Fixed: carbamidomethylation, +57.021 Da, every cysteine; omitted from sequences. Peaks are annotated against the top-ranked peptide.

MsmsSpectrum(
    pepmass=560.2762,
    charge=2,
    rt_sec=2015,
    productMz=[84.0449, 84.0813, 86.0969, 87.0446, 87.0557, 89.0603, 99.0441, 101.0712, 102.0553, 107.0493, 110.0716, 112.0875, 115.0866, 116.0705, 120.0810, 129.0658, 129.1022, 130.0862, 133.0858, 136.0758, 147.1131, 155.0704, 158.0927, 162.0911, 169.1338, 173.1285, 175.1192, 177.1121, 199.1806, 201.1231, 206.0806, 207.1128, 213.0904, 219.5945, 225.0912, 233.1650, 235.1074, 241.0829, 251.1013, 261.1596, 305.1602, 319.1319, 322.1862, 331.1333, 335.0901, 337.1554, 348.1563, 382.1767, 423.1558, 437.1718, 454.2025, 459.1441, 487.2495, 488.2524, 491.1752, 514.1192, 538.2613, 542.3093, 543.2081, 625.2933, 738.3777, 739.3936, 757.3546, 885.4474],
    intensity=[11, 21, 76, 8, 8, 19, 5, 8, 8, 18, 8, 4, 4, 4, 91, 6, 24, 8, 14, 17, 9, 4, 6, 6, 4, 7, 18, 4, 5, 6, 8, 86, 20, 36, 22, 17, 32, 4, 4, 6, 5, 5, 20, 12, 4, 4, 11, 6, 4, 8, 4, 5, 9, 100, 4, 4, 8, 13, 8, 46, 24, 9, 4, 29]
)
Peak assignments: 175.1192 = y1 +R, 322.1862 = y2 +F, 538.2613 = y4 +SE, 625.2933 = y5 +S, 738.3777 = y6 +L, 885.4474 = y7 +F, 235.1074 = b2 +SF, 382.1767 = b3 +F, 158.0927 = y1-NH3, 305.1602 = y2-NH3, 207.1128 = a2, 173.1285 = internal LS-CO, 201.1231 = internal LS, 233.1650 = internal FL-CO, 261.1596 = internal FL, 84.0449 = Imm-E-H2O, 86.0969 = Imm-L/I, 102.0553 = Imm-E, 112.0875 = Imm-R-NH3, 120.0810 = Imm-F
Proposed sequence: SFFLSSEFR
Probability: 0.99
Runners-up: none found
Modifications: none
Calculated monoisotopic mass: 1118.5397 Da
Matched intensity: 50%
Cleavages seen: 6 of 8
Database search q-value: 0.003
Taxon: Plasmodium falciparum
Observed mass: 1118.538 Da
Stretches of unproven order: S1-F2, S6-E7

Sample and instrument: Sample: Plasmodium falciparum D10. The study characterises the NEDD8 homolog of the malaria parasite Plasmodium falciparum and asks which parasite proteins it is conjugated to. Parasites expressing HA-tagged PfNEDD8 and wild type parasites were lysed and immunoprecipitated with anti-HA antibodies, and the eluates were analysed by LC-MS/MS, with the wild type immunoprecipitate serving as the non-specific control. Sample details: strain: D10; material: asexual erythrocytic stage parasites (saponin-isolated); genotype: expressing HA-tagged PfNEDD8; treatment: anti-HA immunoprecipitation; medium: RPMI1640-albumax in human erythrocytes; time: asynchronous culture; extract: anti-HA immunoprecipitate, in-gel trypsin digest. The sample was digested using trypsin. Fragment spectra were generated by HCD and measured on Q Exactive HF.